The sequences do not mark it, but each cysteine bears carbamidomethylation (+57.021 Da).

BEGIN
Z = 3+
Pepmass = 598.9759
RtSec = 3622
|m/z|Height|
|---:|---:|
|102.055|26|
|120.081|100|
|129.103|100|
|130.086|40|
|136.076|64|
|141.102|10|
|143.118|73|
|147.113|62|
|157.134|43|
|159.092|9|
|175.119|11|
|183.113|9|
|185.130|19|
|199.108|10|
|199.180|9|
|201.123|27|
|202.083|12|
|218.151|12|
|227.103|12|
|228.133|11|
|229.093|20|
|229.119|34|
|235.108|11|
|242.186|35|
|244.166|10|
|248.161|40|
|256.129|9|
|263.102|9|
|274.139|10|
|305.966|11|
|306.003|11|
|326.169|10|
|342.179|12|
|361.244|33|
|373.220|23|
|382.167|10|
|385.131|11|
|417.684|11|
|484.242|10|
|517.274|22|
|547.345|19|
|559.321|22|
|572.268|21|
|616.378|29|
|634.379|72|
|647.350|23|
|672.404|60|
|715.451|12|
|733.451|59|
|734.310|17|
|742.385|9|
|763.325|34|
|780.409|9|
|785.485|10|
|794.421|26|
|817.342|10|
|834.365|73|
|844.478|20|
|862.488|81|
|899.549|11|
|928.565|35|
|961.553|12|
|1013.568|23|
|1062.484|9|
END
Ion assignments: y1 +K at 147.113; y2 +T at 248.161; y3 +I at 361.244; y5 +SV at 547.345; y6 +S at 634.379; y7 +V at 733.451; y8 +E at 862.488; y9 +V at 961.553; b2 +DF at 263.102; b6 at 763.325; b6²⁺ at 382.167; b7 +A at 834.365; b7²⁺ at 417.684; b9 +VE at 1062.484; y1-H2O at 129.103; y1-NH3 at 130.086; y8-H2O at 844.478; b7-NH3 at 817.342; b10-H2O²⁺ at 572.268; a2 at 235.108; internal VE-CO at 201.123; internal VE at 229.119; internal VSS-H2O at 256.129; internal VSS at 274.139; imm E at 102.055; imm F at 120.081
Candidate: DFKDEQAVEVSSVITK (0.99)
Modifications: none; Calculated mass: 1793.9047 Da; Precursor error: +0.6 ppm; Explained intensity: 55%; Bond coverage: 10 of 15; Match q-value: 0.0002; Source protein: 6-phospho-beta-glucosidase (celF, Q183W7); Residues the ladder does not order: D1-F2, K3-Q6, S12-V13

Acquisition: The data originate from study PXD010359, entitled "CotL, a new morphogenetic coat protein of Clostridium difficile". The sample material stems from Clostridioides difficile 630. The sample: strain: 630; material: spores; extract: total spore proteins, urea 8 M. The digestion used trypsin. MS instrument: Q Exactive HF | fragmentation: HCD.